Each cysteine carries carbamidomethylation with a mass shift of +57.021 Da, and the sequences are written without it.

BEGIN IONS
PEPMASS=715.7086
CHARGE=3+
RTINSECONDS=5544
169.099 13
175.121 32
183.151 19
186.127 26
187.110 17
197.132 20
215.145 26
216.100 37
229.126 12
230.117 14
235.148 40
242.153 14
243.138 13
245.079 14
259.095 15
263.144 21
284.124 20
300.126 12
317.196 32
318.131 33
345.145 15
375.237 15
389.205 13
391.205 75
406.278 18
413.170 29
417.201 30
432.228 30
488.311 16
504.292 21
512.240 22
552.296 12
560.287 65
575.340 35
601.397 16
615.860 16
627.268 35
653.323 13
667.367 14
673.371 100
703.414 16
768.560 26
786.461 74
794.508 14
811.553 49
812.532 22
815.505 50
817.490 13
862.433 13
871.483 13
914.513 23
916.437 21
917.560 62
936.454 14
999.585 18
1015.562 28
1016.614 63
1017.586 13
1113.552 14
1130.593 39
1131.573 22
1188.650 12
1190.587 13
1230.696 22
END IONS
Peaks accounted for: y1 = 175.121; y3 = 317.196; y4 = 432.228; y5 = 560.287; y6 = 673.371; y7 = 786.461; y8 = 914.513; y9 = 1015.562; y10 = 1130.593; b2 = 263.144; b3 = 391.205; b4 = 504.292; b8 = 916.437; y2-NH3 = 229.126; y10-NH3 = 1113.552; a2 = 235.148; int DTQ = 345.145; int PADE = 413.170; int PADEV = 512.240; int PADEVD = 627.268
Interpretation: YVQLPADEVDTQLLQDAAR (firm, 99%)
Modifications: none; Calculated monoisotopic mass: 2144.0750 Da; Bonds covered: 13 of 18; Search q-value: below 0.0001; Source protein: U6 snRNA-associated Sm-like protein LSm2 (LSM2, Q9Y333); Residues whose order the peaks leave open: Y1-V2, P5-E8

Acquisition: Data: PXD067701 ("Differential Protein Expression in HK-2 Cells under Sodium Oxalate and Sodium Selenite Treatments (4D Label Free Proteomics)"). Origin (species): Homo sapiens. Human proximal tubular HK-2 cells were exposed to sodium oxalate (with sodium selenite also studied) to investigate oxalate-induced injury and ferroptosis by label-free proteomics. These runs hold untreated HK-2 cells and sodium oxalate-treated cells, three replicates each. The sample: strain: HK-2; material: cells; treatment: sodium oxalate. For digestion, trypsin was used. Instrument: Q Exactive; fragmentation: HCD.